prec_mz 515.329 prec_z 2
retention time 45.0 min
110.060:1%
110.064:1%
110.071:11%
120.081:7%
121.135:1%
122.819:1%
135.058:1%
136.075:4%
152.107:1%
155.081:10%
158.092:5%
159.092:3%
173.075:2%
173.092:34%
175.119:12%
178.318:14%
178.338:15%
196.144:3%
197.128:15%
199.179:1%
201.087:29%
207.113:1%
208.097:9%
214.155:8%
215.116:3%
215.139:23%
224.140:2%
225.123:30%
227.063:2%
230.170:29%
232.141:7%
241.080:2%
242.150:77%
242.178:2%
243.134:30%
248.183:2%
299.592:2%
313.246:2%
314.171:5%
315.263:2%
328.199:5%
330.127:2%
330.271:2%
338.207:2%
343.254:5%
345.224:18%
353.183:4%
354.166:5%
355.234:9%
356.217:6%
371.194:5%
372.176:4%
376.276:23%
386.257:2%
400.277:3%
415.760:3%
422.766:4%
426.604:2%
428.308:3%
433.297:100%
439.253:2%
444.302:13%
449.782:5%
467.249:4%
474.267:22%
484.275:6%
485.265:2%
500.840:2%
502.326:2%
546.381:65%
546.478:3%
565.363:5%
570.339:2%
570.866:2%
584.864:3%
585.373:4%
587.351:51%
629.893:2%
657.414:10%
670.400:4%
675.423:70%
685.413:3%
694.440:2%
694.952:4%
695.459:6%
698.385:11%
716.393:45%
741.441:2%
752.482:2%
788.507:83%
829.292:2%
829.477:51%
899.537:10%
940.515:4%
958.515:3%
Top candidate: LQIELGK(tmt) (leaning) / LQIEIGK(tmt) (doubtful)
Explained peaks for the leading candidate: 214.16 (a2); 215.14 (internal IE-CO); 224.14 (b2-H2O); 225.12 (b2-NH3); 230.17 (cleaved tag); 242.15 (b2); 243.13 (internal IE); 338.21 (b3-NH3); 353.18 (internal QIE-H2O); 355.23 (b3); 356.22 (internal IEL); 371.19 (internal QIE); 376.28 (y1); 433.30 (y2); 449.78 (y6-H2O^2+); 467.25 (b4-NH3); 484.28 (b4); 546.38 (y3); 657.41 (y4-H2O); 675.42 (y4); 788.51 (y5); 899.54 (y6-NH3)

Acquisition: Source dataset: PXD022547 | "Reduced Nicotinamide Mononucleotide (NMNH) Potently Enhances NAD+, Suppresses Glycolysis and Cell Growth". Organism: Homo sapiens. Recorded for this sample: material: cultured cells. The peptides result from digestion with trypsin. Acquisition details: instrument Orbitrap Fusion Lumos, fragmentation HCD.